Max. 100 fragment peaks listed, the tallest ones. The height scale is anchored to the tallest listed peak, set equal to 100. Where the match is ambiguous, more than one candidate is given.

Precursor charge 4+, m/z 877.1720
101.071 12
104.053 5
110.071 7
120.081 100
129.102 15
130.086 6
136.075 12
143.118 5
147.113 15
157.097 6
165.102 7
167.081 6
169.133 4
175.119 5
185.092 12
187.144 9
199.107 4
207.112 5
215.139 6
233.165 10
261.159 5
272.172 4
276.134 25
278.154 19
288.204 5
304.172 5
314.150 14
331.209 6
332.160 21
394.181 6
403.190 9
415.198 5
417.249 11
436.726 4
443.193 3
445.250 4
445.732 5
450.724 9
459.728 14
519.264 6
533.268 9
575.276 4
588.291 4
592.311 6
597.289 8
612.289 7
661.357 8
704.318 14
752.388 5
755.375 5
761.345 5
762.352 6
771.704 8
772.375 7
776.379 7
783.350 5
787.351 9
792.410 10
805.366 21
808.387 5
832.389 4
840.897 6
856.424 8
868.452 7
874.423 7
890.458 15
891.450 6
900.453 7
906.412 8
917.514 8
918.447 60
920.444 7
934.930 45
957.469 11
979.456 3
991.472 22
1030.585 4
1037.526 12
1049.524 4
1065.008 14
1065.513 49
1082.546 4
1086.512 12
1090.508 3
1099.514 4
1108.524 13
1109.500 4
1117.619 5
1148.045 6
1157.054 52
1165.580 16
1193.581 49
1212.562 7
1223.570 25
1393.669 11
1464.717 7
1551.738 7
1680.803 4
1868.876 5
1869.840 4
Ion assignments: 147.113 y1 | 278.154 y2 | 592.311 y5 | 755.375 y6 | 856.424 y7 | 957.469 y8 | 1086.512 y9 | 1223.570 y10 | 612.289 y10++ | 1393.669 y12 | 1464.717 y13 | 1551.738 y14 | 776.379 y14++ | 1680.803 y15 | 840.897 y15++ | 906.412 y16++ | 934.930 y17++ | 991.472 y18++ | 1065.008 y19++ | 1108.524 y20++ | 1157.054 y21++ | 771.704 y21+++ | 575.276 b4 | 704.318 b5 | 805.366 b6 | 403.190 b6++ | 918.447 b7 | 459.728 b7++ | 1065.513 b8 | 533.268 b8++ | 1193.581 b9 | 597.289 b9++ | 129.102 y1-H2O | 130.086 y1-NH3 | 832.389 y15-NH3++ | 1099.514 y20-H2O++ | 1148.045 y21-H2O++ | 1212.562 y22-NH3++ | 787.351 b6-H2O | 394.181 b6-H2O++ | 450.724 b7-H2O++ | 588.291 b9-H2O++ | 890.458 a7 | 1037.526 a8 | 1165.580 a9 | 157.097 internal PS-CO | 167.081 internal PS-H2O | 185.092 internal PS | 187.144 internal TL-CO | 215.139 internal TL | 233.165 internal LF-CO | 261.159 internal LF | 276.134 internal FQ | 314.150 internal PSF-H2O | 332.160 internal PSF | 101.071 imm Q | 104.053 imm M | 110.071 imm H | 120.081 imm F | 136.075 imm Y
Peptide: FRC(pam)PETLFQPSFIGMESAGIHETTYNSIMK
Probability correct: 70%
Runners-up: none of these (prob. 30%)
Observed mass: 3504.659 Da

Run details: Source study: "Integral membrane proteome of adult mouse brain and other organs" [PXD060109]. The sample material stems from Mus musculus. The sample: genotype: wild type; material: skeletal muscle; extract: integral membrane fraction (carbonate-extracted); time: adult. Proteins were digested with trypsin.